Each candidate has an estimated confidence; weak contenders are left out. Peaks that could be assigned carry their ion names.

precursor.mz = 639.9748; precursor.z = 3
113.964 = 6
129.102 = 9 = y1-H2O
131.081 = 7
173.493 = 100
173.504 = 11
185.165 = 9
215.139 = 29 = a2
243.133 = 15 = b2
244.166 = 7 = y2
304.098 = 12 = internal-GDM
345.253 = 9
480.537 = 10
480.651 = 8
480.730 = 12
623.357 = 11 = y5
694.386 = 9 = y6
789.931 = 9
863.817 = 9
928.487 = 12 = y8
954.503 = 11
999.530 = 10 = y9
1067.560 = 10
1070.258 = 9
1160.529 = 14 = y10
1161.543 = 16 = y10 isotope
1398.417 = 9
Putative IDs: {"IEGDMIVC[+58.0055]AAYAHELPK": "good, 90%"}
PTMs: carboxymethylation on C8 | Elemental formula: C84H132N20O27S2 | Calculated mass: 1916.9012 Da | Mass error: +0.7 ppm | Explained intensity: 39% | Backbone bonds with an ion: 7 of 16 | From protein: Large ribosomal subunit protein uL18 (RPL5, P46777) | Location: 69-85 | Protein's organism: Homo sapiens | Order not shown by the fragments: I1-E2, G3-V7, A10-Y11, H13-L15, P16-K17

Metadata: Sample source (organism): Homo sapiens. The sample: material: immortalized podocytes, streptavidin pulldown. Proteins were proteolysed with trypsin. The mass spectrometer used for acquisition was Orbitrap Fusion.